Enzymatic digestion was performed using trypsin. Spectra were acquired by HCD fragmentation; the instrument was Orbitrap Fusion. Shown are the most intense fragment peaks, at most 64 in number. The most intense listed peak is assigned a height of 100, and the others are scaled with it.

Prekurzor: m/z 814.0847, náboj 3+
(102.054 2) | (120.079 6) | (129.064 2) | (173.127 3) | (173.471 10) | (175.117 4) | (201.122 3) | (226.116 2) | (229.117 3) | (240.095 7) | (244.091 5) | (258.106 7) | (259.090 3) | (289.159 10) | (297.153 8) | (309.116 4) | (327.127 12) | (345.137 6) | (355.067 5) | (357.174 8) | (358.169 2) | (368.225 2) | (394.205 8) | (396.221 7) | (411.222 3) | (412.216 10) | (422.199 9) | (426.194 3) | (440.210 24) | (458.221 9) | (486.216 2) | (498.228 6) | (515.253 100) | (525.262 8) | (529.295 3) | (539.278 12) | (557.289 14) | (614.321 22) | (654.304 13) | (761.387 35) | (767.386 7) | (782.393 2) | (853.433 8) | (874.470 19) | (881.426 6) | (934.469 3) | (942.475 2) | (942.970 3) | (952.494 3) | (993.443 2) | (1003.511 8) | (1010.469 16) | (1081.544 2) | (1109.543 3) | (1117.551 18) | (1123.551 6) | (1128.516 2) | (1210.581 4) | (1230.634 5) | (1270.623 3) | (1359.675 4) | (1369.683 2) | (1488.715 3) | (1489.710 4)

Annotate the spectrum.
175.117 y1 +R | 289.159 y2 +N | 515.253 y4 +PE | 614.321 y5 +V | 761.387 y6 +F | 874.470 y7 +L | 1003.511 y8 +E | 1117.551 y9 +N | 1230.634 y10 +I | 1359.675 y11 +E | 1488.715 y12 +E | 942.475 y17++ | 258.106 b2 +EQ | 345.137 b3 +S | 458.221 b4 +I | 557.289 b5 +V | 782.393 b8 +PAG | 853.433 b9 +A | 952.494 b10 +V | 1081.544 b11 +E | 1210.581 b12 +E | 498.228 y4-NH3 | 240.095 b2-H2O | 327.127 b3-H2O | 440.210 b4-H2O | 539.278 b5-H2O | 102.054 a1 | 529.295 a5 | 129.064 int(AG) | 173.127 int(SI-CO) | 201.122 int(SI) | 226.116 int(PAG) | 229.117 int(VE) | 244.091 int(NE) | 259.090 int(EE) | 297.153 int(PAGA) | 357.174 int(EIN) | 396.221 int(PAGAV) | 486.216 int(EEIN) | 525.262 int(PAGAVE) | 120.079 immonium F | 942.970 y17++ iso1 | 1489.710 y12 iso1

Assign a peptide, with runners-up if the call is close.
EQSIVPAGAVEEINELFVPENR (0.99)

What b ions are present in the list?
b2, b3, b4, b5, b8, b9, b10, b11 and b12.